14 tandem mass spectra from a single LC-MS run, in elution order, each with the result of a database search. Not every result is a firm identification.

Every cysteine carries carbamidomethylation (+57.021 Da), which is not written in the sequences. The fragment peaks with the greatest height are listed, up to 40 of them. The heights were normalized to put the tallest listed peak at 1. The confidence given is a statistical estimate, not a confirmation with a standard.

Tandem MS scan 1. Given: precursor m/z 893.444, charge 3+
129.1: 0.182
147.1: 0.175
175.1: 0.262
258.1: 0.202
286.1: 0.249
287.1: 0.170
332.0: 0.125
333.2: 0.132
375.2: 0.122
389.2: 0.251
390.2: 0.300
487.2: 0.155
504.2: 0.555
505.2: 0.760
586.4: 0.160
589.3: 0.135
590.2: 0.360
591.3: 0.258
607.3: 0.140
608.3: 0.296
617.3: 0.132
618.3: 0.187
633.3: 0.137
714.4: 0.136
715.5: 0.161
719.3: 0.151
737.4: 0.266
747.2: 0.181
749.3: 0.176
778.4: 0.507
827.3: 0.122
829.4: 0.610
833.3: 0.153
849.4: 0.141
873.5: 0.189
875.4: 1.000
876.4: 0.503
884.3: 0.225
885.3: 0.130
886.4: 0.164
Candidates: {"ETTELYFKSMTQTLEPCLTKEK with an M+1 precursor": "fairly high, 90%"}
Order not shown by the fragments: E1-T3, E4-F7, S9-E15, T19-E21
Matched peaks: y7 at 875.4, y4 at 505.2, y6 at 778.4, y7 iso1 at 876.4, b7 at 884.3, y5 at 618.3, y1 at 147.1, y12-H2O(2+) at 715.5, y4-H2O at 487.2, y14(2+) at 833.3, b6-H2O at 719.3, b7 iso1 at 885.3, b3 at 332.0

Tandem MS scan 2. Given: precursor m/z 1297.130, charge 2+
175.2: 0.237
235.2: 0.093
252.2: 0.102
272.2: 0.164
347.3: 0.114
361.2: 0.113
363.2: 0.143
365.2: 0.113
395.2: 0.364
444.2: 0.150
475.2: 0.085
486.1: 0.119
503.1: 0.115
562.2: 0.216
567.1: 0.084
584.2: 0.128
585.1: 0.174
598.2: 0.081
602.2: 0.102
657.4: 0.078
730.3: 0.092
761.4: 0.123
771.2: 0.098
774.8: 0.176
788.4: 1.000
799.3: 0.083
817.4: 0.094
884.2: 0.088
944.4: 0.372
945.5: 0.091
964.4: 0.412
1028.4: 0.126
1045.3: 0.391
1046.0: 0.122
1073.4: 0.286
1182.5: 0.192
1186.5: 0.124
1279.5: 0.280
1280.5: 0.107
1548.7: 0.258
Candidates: {"NN(deam)GSEVQSLDPHKIEGVPESNVSR": "medium, 80%", "N(deam)NGSEVQSLDPHKIEGVPESNVSR": "very low, 15%"}
The site of the modification is ambiguous.
Matched peaks for the leading candidate: y7 at 788.4, b10 at 1045.3, y9 at 944.4, y10 at 1073.4, b12 at 1279.5, y14 at 1548.7, y1 at 175.2, y5 at 562.2, y22(2+) at 1182.5, y14(2+) at 774.8, b6-NH3 at 585.1, b6-H2O at 584.2, b10-NH3 at 1028.4, y11 at 1186.5, b5-NH3 at 486.1, b5 at 503.1, y3 at 361.2, b12 iso1 at 1280.5, b6 at 602.2, y7-NH3 at 771.2, b8 at 817.4, b7 at 730.3, y9 iso1 at 945.5, y4 at 475.2, b8-H2O at 799.3, y12(2+) at 657.4

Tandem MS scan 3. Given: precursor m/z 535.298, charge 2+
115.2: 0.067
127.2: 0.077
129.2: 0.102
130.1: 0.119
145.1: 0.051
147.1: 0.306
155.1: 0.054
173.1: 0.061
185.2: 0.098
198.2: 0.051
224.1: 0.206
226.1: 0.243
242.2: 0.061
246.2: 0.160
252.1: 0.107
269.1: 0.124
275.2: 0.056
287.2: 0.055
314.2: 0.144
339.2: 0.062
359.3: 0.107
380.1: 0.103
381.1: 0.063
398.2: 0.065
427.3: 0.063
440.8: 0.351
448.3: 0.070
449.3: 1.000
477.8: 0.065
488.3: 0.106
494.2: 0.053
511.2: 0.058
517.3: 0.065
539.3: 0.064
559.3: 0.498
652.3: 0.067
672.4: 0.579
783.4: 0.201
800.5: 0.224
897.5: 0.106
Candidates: {"N(deam)GPQLAELVK": "high, 99%"}
Order not shown by the fragments: none
Matched peaks: y8(2+) at 449.3, y6 at 672.4, y5 at 559.3, y1 at 147.1, y7 at 800.5, y7-NH3 at 783.4, y2 at 246.2, y1-NH3 at 130.1, y3 at 359.3, b3-H2O at 252.1, y4 at 488.3, y8 at 897.5, b4-H2O at 380.1, y1-H2O at 129.2, b4 at 398.2, y9(2+) at 477.8, b2 at 173.1, a3 at 242.2, b5 at 511.2, b2-H2O at 155.1, b5-NH3 at 494.2, a2 at 145.1

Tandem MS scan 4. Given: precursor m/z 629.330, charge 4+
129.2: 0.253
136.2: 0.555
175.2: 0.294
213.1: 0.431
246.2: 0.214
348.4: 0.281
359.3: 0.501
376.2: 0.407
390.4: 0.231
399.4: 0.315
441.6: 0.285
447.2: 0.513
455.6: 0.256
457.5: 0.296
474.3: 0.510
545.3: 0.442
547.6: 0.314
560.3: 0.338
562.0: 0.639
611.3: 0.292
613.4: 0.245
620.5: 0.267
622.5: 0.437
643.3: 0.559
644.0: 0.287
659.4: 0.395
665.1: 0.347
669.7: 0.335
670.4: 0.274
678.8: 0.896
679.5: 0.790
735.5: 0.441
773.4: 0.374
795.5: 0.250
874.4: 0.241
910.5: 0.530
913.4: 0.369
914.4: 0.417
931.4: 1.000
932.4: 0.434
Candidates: {"KTTLHDTIPDYALIGTNNADIAR with an M+1 precursor": "high, 99%"}
Order not shown by the fragments: K1-T7, P9-D10
Matched peaks: y9 at 931.4, b12(2+) at 678.8, b10(2+) at 562.0, b11(2+) at 643.3, imm. Y at 136.2, b8 at 910.5, y4 at 474.3, y3 at 359.3, y5 at 545.3, b13(2+) at 735.5, y9 iso1 at 932.4, b2-NH3 at 213.1, y6 at 659.4, y7 at 773.4, b7(2+) at 399.4, b15(3+) at 547.6, y1 at 175.2, b8(2+) at 455.6, y8 at 874.4, y2 at 246.2

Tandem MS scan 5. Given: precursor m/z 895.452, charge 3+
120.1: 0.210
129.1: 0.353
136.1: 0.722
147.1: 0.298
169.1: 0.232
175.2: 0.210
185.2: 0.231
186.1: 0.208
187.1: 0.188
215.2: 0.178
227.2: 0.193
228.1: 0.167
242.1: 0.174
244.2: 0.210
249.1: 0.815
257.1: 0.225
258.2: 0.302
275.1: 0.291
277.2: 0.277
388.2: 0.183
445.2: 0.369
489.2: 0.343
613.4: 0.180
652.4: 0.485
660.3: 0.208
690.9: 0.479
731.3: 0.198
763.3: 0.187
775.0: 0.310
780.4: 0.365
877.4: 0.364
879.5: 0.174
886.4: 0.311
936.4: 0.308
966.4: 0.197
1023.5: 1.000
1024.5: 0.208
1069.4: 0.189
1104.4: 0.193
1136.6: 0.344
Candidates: {"IYDQM(ox)LRPEW(diox)PALGSVQYTIQK": "fairly high, 85%", "something unlisted": "very low, 15%"}
Order not shown by the fragments: I1-Y2, D3-R7, P8-W10, P11-A12
Matched peaks: y9 at 1023.5, a2 at 249.1, imm. Y at 136.1, y5 at 652.4, b10(2+) at 690.9, y6 at 780.4, y1-H2O at 129.1, y10 at 1136.6, y4 at 489.2, b12(2+) at 775.0, b7 at 936.4, y2-NH3 at 258.2, y1 at 147.1, y2 at 275.1, b2 at 277.2, y2-H2O at 257.1, y9 iso1 at 1024.5, y8 at 966.4, b6-NH3 or y6-NH3 at 763.3, y3 at 388.2, y7 at 879.5

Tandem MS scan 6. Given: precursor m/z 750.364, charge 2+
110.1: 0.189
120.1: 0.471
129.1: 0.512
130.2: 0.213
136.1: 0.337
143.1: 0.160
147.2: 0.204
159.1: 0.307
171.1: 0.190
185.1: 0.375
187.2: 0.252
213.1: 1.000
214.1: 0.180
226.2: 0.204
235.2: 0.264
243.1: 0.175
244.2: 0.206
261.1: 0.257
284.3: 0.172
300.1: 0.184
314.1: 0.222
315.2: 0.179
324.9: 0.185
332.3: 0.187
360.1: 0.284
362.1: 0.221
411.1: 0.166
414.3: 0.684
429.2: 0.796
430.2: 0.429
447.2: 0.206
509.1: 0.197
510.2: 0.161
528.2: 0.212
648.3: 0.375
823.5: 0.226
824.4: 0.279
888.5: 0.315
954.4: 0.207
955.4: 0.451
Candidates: {"(+26)-EGFSVMSLNFTNK": "fairly high, 90%"}
Order not shown by the fragments: E1-G2, S7-N9
Matched peaks: b2 at 213.1, b4-H2O at 429.2, y1-H2O at 129.1, imm. F at 120.1, a2 at 185.1, b3 at 360.1, y2 at 261.1, y7 at 823.5, y3 at 362.1, b5-H2O at 528.2, y8 at 954.4, y2-NH3 at 244.2, b4 at 447.2, y1 at 147.2, y4 at 509.1, a3 at 332.3, y2-H2O at 243.1

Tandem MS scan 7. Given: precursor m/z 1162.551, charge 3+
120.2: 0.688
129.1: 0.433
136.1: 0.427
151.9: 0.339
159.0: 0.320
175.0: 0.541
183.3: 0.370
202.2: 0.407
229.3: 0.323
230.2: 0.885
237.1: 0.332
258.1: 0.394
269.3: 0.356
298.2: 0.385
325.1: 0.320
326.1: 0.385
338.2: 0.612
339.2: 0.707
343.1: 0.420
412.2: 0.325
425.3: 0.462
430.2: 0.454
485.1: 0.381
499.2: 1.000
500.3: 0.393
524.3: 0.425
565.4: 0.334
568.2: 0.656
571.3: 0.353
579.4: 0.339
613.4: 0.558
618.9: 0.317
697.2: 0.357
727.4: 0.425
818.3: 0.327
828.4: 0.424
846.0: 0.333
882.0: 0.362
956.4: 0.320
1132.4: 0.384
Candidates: unidentified

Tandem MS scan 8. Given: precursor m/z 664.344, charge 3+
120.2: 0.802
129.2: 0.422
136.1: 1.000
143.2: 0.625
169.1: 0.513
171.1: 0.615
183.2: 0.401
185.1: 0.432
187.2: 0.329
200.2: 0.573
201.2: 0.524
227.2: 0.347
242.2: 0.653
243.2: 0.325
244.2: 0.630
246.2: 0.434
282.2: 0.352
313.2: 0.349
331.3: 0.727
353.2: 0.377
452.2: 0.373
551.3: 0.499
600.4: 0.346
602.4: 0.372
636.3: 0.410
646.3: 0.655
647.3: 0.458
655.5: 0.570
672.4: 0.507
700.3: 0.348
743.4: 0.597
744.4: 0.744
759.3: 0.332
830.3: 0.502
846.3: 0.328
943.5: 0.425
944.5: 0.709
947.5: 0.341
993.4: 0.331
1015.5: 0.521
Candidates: {"GALYIGWSAGANLACPTIR": "fairly high, 90%"}
Order not shown by the fragments: G1-L3, Y4-G10, L13-A14, C15-R19
Matched peaks: imm. Y at 136.1, y8 at 944.5, y5 at 646.3, b3 at 242.2, b7-H2O at 743.4, y9 at 1015.5, y7 at 830.3

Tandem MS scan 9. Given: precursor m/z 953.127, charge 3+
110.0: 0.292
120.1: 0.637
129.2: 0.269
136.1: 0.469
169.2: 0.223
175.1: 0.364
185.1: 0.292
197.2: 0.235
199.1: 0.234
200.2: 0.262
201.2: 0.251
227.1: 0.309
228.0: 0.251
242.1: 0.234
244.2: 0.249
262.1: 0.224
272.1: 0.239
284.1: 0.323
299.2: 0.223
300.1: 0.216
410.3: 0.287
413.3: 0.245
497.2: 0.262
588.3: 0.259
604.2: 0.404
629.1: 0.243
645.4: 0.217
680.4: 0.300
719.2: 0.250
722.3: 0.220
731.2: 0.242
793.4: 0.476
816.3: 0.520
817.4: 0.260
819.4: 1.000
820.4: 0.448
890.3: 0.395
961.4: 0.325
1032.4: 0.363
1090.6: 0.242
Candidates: {"NTITHIIPDGLNFMATWDPDWRDK with an M+1 precursor": "medium, 80%", "NTITHIIPDGLN(deam)FMATWDPDWRDK": "very low, 10%"}
A deamidated peptide is hard to tell from a heavier isotope of the unmodified one.
Matched peaks for the leading candidate: imm. F at 120.1, y6 at 816.3, b7 at 793.4, y4 at 604.2, b8 at 890.3, y17(2+) at 1032.4, b5(2+) at 284.1, b6 at 680.4, imm. H at 110.0, y6 iso1 at 817.4, b11(2+) at 588.3, y5 at 719.2, y2 at 262.1, b12(2+) or y10(2+) at 645.4

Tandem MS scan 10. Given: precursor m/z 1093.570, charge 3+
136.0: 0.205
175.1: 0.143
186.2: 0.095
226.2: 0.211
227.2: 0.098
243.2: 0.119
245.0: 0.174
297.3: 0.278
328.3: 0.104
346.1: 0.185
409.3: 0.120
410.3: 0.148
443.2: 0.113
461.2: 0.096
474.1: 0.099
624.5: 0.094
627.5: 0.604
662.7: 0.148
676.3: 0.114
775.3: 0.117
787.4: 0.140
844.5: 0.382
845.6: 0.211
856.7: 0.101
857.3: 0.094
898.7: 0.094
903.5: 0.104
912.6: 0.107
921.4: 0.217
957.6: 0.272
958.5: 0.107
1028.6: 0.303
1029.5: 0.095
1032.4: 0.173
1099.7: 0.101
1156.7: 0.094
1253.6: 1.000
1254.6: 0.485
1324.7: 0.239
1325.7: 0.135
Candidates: {"LSAHPGIVQEGYDETDEIAPGAALGSLLLSVR": "high, 99%"}
Order not shown by the fragments: L1-H4, P5-I7, G11-D16, S26-L28, L29-V31
Matched peaks: y13 at 1253.6, y13(2+) at 627.5, y13 iso1 at 1254.6, y8 at 844.5, y10 at 1028.6, y9 at 957.6, y14 at 1324.7, b17(2+) at 921.4, y8 iso1 at 845.6, imm. Y at 136.0, b10 at 1032.4, y1 at 175.1, y7 at 787.4, y14 iso1 at 1325.7, b4 at 409.3, b8 at 775.3, b7 at 676.3, y9 iso1 at 958.5, b9 at 903.5, b16(2+) at 856.7, y11 at 1099.7, y4 at 474.1, y10 iso1 at 1029.5, y12 at 1156.7

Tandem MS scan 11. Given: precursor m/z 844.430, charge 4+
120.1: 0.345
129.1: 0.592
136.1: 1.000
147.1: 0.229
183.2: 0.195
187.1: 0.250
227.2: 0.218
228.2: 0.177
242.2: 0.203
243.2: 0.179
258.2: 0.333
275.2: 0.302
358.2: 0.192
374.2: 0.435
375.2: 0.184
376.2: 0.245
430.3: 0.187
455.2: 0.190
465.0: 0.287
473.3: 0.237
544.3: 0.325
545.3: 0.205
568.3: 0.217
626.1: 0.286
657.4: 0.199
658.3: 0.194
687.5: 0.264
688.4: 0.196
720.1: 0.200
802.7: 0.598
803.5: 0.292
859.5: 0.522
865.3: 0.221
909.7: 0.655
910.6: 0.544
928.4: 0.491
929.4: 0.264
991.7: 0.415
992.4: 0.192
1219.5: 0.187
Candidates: {"LKETTNNGQEDYYTITELFN(deam)KDVLAVVQK": "very low, 35%", "LKETTN(deam)NGQEDYYTITELFNKDVLAVVQK": "very low, 30%", "LKETTNN(deam)GQEDYYTITELFNKDVLAVVQK": "very low, 15%", "something unlisted": "very low, 20%"}
The site of the modification is ambiguous.
Matched peaks for the leading candidate: imm. Y at 136.1, y16(2+) at 909.7, y14(2+) at 802.7, y1-H2O at 129.1, y15(2+) at 859.5, y3 at 374.2, y17(2+) at 991.7, imm. F at 120.1, y2-NH3 at 258.2, y5 at 544.3, y2 at 275.2, b6 at 687.5, y4 at 473.3, y1 at 147.1, b2 at 242.2, y6 at 657.4, b17-NH3(2+) or b17-H2O(2+) at 992.4, b4-NH3 or y4-H2O at 455.2

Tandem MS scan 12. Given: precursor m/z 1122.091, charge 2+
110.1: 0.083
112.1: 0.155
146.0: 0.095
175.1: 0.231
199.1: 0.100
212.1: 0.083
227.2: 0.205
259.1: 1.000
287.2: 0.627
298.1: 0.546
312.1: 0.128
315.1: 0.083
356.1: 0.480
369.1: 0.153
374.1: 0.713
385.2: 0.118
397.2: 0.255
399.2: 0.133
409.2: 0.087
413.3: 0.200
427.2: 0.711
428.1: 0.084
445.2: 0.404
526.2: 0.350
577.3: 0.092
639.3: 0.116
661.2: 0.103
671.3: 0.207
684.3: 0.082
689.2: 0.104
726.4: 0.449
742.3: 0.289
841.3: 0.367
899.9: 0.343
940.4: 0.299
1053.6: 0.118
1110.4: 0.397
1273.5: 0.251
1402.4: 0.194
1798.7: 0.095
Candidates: {"(+26)-FLSAPEAVEYGLVDSILTHR": "fairly high, 90%"}
Order not shown by the fragments: F1-L2, P5-E6, V8-E9, V13-D14
Matched peaks: a2 at 259.1, b3 at 374.1, b4-H2O at 427.2, b2 at 287.2, b3-H2O at 356.1, y6 at 726.4, b4 at 445.2, y10 at 1110.4, y7 or b8 at 841.3, y4 at 526.2, y16(2+) at 899.9, y8 at 940.4, b7 at 742.3, y11 at 1273.5, y1 at 175.1, b6 at 671.3, y3 at 413.3, y2 at 312.1, y9 at 1053.6, y5 at 639.3, y16 at 1798.7, a1 at 146.0, b4-H2O iso1 at 428.1, imm. H at 110.1

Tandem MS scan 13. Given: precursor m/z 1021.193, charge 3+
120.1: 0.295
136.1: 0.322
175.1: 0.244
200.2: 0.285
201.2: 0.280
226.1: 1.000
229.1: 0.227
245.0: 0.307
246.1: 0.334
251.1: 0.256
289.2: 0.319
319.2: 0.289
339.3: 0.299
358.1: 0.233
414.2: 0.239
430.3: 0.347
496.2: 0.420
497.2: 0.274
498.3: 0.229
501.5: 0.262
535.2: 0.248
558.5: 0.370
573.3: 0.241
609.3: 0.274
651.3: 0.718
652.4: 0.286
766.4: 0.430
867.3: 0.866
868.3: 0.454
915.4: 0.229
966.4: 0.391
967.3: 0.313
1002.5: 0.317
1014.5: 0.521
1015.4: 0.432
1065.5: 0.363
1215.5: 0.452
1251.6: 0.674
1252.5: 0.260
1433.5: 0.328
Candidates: {"DSNLKPTFVIDELPQIGEVVW(diox)NFVNR": "low, 40%", "something unlisted": "low, 60%"}
Matched peaks: y6 at 867.3, y10 at 1251.6, y6 iso1 at 868.3, y7 at 966.4, b10(2+) at 558.5, y8 at 1065.5, b4 at 430.3, y2 at 289.2, b9 at 1002.5, imm. F at 120.1, b6-H2O(2+) at 319.2, y10 iso1 at 1252.5, y4 at 535.2, y1 at 175.1

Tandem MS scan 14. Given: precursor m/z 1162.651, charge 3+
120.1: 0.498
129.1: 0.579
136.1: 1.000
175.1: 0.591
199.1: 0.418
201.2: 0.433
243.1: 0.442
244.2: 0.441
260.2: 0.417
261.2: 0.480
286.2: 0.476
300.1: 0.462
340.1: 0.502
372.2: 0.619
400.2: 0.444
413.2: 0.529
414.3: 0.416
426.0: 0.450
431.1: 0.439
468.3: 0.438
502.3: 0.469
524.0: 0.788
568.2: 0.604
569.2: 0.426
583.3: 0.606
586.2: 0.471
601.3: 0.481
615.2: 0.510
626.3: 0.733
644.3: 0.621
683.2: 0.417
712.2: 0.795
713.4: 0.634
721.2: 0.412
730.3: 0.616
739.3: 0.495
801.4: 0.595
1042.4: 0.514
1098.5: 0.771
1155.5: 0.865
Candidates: no reliable match

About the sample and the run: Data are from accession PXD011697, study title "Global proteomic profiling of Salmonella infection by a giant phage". Sample origin: Salmonella phage SPN3US. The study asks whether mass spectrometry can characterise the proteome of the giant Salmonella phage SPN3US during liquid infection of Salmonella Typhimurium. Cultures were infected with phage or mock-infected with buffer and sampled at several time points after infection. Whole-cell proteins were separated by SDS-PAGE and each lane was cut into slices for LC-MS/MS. Sample conditions: material: cells; medium: M9CA medium with glucose. Protease for the digest: trypsin. Acquired on Orbitrap Fusion Lumos. Expect fragment mass errors of up to 0.5 m/z.